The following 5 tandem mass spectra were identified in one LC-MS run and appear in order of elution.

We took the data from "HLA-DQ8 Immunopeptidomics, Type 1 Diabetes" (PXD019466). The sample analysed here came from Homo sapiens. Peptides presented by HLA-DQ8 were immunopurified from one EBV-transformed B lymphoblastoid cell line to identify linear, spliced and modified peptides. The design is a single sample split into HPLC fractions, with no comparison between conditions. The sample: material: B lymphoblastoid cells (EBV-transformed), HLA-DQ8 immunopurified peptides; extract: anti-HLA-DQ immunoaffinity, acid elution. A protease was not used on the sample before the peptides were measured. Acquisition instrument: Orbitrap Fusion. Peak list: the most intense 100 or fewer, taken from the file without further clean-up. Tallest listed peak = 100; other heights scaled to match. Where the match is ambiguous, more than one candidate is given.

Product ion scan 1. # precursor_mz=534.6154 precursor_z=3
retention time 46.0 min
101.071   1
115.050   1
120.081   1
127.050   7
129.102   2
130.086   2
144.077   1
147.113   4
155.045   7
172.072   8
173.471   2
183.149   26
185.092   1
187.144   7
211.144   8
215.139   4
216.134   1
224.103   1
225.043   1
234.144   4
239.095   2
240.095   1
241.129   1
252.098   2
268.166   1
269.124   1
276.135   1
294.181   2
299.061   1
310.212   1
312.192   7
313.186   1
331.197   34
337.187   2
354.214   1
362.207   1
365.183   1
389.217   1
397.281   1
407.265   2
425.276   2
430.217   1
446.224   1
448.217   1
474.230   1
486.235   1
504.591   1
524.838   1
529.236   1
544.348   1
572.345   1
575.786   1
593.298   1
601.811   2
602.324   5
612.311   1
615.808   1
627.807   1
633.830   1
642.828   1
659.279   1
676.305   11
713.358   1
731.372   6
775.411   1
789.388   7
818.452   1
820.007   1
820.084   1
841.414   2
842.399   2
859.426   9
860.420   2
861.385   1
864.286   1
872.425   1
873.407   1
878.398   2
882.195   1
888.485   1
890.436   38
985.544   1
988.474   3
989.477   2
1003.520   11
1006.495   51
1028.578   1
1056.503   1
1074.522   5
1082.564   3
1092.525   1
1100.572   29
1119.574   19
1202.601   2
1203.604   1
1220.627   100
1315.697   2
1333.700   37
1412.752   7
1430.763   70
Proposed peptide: GNPITIFQERDPSK
Confidence: near certain, 99%
Error: +2.2 ppm
Share of listed intensity explained: 75%
Identified fragments:
147.11  y(1)
234.14  y(2)
331.20  y(3)
446.22  y(4)
602.32  y(5)
731.37  y(6)
859.43  y(7)
430.22  y(7)++
1006.50  y(8)
1119.57  y(9)
1220.63  y(10)
1333.70  y(11)
1430.76  y(12)
172.07  b(2)
269.12  b(3)
129.10  y(1)-H2O
130.09  y(1)-NH3
216.13  y(2)-H2O
313.19  y(3)-H2O
713.36  y(6)-H2O
841.41  y(7)-H2O
842.40  y(7)-NH3
601.81  y(10)-H2O++
1315.70  y(11)-H2O
1412.75  y(12)-H2O
155.05  b(2)-NH3
252.10  b(3)-NH3
365.18  b(4)-NH3
627.81  b(11)-NH3++
144.08  a(2)
241.13  a(3)
183.15  internal PI-CO
185.09  internal PS
187.14  internal IT-CO
211.14  internal PI
215.14  internal IT
276.14  internal FQ
294.18  internal PIT-H2O
312.19  internal PIT
362.21  internal TIF
389.22  internal IFQ
425.28  internal PITI
529.24  internal QERD
572.35  internal PITIF
101.07  imm. Q
120.08  imm. F

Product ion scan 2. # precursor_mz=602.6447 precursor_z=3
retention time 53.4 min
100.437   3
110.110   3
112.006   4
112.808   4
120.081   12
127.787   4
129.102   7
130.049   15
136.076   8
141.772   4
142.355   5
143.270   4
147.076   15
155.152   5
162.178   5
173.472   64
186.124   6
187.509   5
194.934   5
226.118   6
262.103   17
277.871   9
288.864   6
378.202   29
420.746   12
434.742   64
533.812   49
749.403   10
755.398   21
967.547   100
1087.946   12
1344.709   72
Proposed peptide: YRGAHGIIVVYDVTDQ
Confidence: very likely, 90%
Error: +0.8 ppm
Share of listed intensity explained: 67%
Identified fragments:
147.08  y(1)
262.10  y(2)
755.40  b(7)
378.20  b(7)++
434.74  b(8)++
967.55  b(9)
533.81  b(10)++
1344.71  b(12)
130.05  y(1)-NH3
136.08  imm. Y

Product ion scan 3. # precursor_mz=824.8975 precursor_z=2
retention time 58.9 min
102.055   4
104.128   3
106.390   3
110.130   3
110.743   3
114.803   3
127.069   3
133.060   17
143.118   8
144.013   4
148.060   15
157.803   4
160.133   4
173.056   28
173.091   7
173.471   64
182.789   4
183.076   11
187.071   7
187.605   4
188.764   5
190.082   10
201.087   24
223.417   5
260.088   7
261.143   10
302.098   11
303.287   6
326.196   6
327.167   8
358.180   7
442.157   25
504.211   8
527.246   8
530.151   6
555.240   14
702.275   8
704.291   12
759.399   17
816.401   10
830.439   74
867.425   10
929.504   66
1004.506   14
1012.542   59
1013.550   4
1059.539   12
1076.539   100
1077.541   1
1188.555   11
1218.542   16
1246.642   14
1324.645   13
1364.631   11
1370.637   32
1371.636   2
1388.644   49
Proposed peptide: EASDGIM[Oxidation]VARGDLGIE
Confidence: near certain, 99%
Error: +1.8 ppm
Share of listed intensity explained: 67%
Identified fragments:
148.06  y(1)
261.14  y(2)
759.40  y(7)
830.44  y(8)
929.50  y(9)
1076.54  y(10)
1246.64  y(12)
201.09  b(2)
1218.54  b(12)
1388.64  b(14)
1012.54  y(10)-CH4SO
183.08  b(2)-H2O
442.16  b(5)-H2O
555.24  b(6)-H2O
702.28  b(7)-H2O
1324.65  b(14)-CH4SO
1370.64  b(14)-H2O
102.06  a(1)
173.09  a(2)
173.06  internal DG
260.09  internal SDG
1013.55  y(10)-CH4SO isotope
1077.54  y(10) isotope
1371.64  b(14)-H2O isotope

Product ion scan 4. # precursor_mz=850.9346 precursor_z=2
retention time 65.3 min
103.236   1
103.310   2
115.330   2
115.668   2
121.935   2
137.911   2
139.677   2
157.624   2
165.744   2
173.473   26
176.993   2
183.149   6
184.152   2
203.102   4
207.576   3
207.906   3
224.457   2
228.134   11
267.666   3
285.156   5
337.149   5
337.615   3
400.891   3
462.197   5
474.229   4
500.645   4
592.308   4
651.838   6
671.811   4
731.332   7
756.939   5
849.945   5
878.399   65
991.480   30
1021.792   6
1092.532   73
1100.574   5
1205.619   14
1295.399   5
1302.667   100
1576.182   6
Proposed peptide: INGNPITIFQERDPS
Confidence: near certain, 99%
Error: +1.0 ppm
Share of listed intensity explained: 72%
Identified fragments:
203.10  y(2)
474.23  y(4)
731.33  y(6)
878.40  y(7)
991.48  y(8)
1092.53  y(9)
1205.62  y(10)
1302.67  y(11)
651.84  y(11)++
228.13  b(2)
285.16  b(3)
592.31  b(6)-NH3

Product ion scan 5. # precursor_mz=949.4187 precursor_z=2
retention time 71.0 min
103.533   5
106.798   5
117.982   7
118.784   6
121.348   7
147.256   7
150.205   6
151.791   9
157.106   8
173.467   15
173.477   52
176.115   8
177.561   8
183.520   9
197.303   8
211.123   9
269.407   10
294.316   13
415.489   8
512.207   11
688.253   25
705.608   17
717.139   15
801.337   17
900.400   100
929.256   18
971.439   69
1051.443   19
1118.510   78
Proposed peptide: RDEDGDLVAFSSDEELT
Confidence: very likely, 90%
Error: +0.2 ppm
Share of listed intensity explained: 51%
Identified fragments:
688.25  b(6)
801.34  b(7)
900.40  b(8)
971.44  b(9)
1118.51  b(10)